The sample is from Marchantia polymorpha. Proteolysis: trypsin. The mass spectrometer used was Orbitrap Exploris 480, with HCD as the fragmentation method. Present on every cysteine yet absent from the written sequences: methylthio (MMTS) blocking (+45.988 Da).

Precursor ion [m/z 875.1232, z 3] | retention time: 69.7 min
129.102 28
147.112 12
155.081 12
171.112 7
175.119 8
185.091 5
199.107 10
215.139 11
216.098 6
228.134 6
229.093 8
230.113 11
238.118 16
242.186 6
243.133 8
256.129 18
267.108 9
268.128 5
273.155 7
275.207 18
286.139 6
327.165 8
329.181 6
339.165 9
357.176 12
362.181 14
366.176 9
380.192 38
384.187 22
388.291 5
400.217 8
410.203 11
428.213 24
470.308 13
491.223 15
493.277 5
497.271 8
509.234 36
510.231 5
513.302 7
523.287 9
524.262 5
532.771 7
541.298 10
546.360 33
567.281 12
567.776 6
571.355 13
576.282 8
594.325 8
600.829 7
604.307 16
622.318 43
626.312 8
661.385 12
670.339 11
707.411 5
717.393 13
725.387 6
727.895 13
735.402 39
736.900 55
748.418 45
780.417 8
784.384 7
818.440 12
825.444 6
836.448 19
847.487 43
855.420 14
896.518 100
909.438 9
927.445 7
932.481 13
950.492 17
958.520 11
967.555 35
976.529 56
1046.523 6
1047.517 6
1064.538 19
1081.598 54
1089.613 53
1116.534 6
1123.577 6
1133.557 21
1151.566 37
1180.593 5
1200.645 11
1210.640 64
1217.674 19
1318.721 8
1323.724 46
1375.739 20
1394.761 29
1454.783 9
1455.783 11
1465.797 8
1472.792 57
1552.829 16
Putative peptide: ELHELLTNNSPGTQLEVSDGTLKK, very strong
PTMs: none | Chemical formula: C112H187N31O41 | Monoisotopic mass: 2622.3501 Da | Mass error: -0.9 ppm | Explained intensity: 65% | Backbone bonds with an ion: 21 of 23 | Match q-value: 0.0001 | Organism: Marchantia polymorpha | Neutral mass: 2622.348 Da | Order taken from the database: E1-L2, G20-T21
Annotated peaks:
147.112,y1
275.207,y2
388.291,y3
546.360,y5
661.385,y6
748.418,y7
847.487,y8
976.529,y9
1089.613,y10
1217.674,y11
1318.721,y12
1375.739,y13
1472.792,y14
736.900,y14^2
780.417,y15^2
243.133,b2
380.192,b3
509.234,b4
622.318,b5
735.402,b6
836.448,b7
950.492,b8
1064.538,b9
532.771,b9^2
1151.566,b10
576.282,b10^2
129.102,y1-H2O
958.520,y9-H2O
1200.645,y11-NH3
600.829,y11-NH3^2
1454.783,y14-H2O
727.895,y14-H2O^2
362.181,b3-H2O
491.223,b4-H2O
604.307,b5-H2O
717.393,b6-H2O
818.440,b7-H2O
932.481,b8-H2O
1046.523,b9-H2O
1047.517,b9-NH3
524.262,b9-NH3^2
1133.557,b10-H2O
567.281,b10-H2O^2
567.776,b10-NH3^2
215.139,a2
594.325,a5
707.411,a6
1123.577,a10
155.081,internal-PG
185.091,internal-SP
216.098,internal-TN
229.093,internal-NN
230.113,internal-TQ
238.118,internal-PGT-H2O
242.186,internal-LK
256.129,internal-PGT
267.108,internal-HE
329.181,internal-LTN
384.187,internal-PGTQ
400.217,internal-GTQL
493.277,internal-LHEL
497.271,internal-PGTQL
626.312,internal-PGTQLE
1455.783,y14-H2O+i
Another precursor seems to contribute: TPSAALENAPVETPVVR/2 at m/z 875.97, with y1 175.119, b2 199.107, b3 286.139, b4 357.176, b5 428.213, y4 470.308, b6 541.298, y5 571.355, b7 670.339, b8 784.384, b9 855.420, y8 896.518, y9 967.555, y10 1081.598, y11 1210.640, y12 1323.724, y13 1394.761, y14 1465.797, y15 1552.829